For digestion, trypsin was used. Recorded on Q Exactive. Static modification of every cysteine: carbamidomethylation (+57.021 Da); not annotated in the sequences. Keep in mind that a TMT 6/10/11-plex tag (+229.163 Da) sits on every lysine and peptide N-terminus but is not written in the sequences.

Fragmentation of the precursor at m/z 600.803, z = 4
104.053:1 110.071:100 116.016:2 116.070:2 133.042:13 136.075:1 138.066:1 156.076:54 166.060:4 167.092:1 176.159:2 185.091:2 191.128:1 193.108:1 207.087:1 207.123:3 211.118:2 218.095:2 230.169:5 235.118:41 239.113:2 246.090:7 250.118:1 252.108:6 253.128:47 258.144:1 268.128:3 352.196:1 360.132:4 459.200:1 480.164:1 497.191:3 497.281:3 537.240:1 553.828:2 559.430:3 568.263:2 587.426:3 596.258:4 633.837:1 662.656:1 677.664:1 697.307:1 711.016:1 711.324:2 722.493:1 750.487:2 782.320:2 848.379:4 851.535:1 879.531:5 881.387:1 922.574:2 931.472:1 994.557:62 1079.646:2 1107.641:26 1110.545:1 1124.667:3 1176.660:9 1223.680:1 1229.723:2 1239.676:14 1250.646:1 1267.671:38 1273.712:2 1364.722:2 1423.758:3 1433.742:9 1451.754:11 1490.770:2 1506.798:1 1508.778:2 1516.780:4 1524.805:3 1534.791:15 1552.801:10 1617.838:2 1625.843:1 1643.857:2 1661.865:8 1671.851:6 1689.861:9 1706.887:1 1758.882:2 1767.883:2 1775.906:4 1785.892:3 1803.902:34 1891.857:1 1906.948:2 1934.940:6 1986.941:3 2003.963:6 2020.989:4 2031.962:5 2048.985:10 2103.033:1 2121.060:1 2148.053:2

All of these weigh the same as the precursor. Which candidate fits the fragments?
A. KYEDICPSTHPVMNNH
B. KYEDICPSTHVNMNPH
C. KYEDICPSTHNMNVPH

The answer is C.

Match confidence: 0.99
Peak identities:
- 104.05: Imm-M
- 110.07: Imm-H
- 133.04: Imm-C(cam)
- 136.08: Imm-Y
- 138.07: y1-H2O
- 156.08: y1
- 185.09: PS internal
- 211.12: TH-CO internal
- 218.10: NM-CO internal
- 230.17: cleaved tag
- 235.12: y2-H2O
- 239.11: TH internal
- 246.09: NM internal
- 252.11: HN internal
- 253.13: y2
- 352.20: y3
- 360.13: NMN internal
- 459.20: NMNV internal
- 497.19: HNMN internal
- 537.24: PSTHN internal
- 559.43: a1
- 587.43: b1
- 711.32: y6
- 722.49: a2
- 750.49: b2
- 848.38: y7
- 851.54: a3
- 879.53: b3
- 994.56: b4
- 1079.65: a5
- 1107.64: b5
- 1239.68: a6
- 1250.65: b6-NH3
- 1267.67: b6
- 1364.72: b7
- 1423.76: a8
- 1433.74: b8-H2O
- 1451.75: b8
- 1524.81: a9
- 1534.79: b9-H2O
- 1552.80: b9
- 1661.87: a10
- 1671.85: b10-H2O
- 1689.86: b10
- 1775.91: a11
- 1785.89: b11-H2O
- 1803.90: b11
- 1906.95: a12
- 1934.94: b12
- 2020.99: a13
- 2031.96: b13-NH3
- 2048.99: b13
- 2148.05: b14